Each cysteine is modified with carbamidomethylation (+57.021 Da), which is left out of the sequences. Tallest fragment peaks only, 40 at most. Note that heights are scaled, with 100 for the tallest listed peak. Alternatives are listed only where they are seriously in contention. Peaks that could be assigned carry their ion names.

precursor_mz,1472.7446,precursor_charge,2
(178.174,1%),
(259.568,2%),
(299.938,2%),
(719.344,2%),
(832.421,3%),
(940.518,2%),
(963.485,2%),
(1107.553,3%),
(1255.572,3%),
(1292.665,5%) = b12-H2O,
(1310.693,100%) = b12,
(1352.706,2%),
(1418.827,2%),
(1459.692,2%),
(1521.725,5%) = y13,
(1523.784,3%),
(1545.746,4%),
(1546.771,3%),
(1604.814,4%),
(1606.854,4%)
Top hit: VTVVGPPM[+15.9949]AKQWLLLMFHCVGSQDSK (weak, 55%)

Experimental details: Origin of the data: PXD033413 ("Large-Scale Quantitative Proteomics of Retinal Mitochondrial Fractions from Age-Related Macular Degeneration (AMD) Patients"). Origin (species): Homo sapiens. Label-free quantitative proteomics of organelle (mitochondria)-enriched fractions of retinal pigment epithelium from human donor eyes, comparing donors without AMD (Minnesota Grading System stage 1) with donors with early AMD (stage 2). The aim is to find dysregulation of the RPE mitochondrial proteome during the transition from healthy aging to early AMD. Recorded for this sample: material: retinal pigment epithelium, organelle-enriched fraction; clinical group: early AMD (Minnesota Grading System stage 2). Proteolysis was carried out with trypsin. MS used: Orbitrap Fusion Lumos.